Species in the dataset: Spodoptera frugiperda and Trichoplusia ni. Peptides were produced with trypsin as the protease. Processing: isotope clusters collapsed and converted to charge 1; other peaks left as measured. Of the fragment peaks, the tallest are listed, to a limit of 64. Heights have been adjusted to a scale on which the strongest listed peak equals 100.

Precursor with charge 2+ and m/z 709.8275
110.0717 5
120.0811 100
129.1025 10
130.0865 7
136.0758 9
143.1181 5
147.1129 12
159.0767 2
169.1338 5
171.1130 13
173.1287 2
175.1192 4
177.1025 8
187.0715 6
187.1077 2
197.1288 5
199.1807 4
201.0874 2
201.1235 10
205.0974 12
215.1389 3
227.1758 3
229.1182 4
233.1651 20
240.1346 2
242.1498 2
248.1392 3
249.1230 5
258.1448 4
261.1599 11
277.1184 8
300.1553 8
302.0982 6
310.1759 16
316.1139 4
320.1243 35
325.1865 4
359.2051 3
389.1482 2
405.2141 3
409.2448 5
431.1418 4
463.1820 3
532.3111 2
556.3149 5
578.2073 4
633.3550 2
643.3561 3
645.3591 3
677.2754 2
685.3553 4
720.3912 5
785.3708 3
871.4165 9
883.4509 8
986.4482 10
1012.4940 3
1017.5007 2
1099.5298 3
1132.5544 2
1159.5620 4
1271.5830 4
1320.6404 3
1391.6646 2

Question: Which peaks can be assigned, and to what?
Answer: {"147.1129": "y1+ +K", "310.1759": "y2+ +Y", "409.2448": "y3+ +V", "556.3149": "y4+ +F", "685.3553": "y5+ +E", "871.4165": "y7+ +GE", "986.4482": "y8+ +D", "1099.5298": "y9+ +L", "1271.5830": "y11+ +GD", "205.0974": "b2+ +FG", "320.1243": "b3+ +D", "129.1025": "y1-H2O+", "130.0865": "y1-NH3+", "177.1025": "a2+", "159.0767": "GE-CO internal", "187.0715": "GE internal", "201.1235": "DL-CO internal", "229.1182": "DL internal", "249.1230": "EF-CO internal", "277.1184": "EF internal", "302.0982": "DGE internal", "316.1139": "GEE internal", "431.1418": "DGEE internal", "463.1820": "GEEF internal", "120.0811": "Imm-F", "136.0758": "Imm-Y"}

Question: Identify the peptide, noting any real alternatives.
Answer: FGDLDGEEFVYK - 99%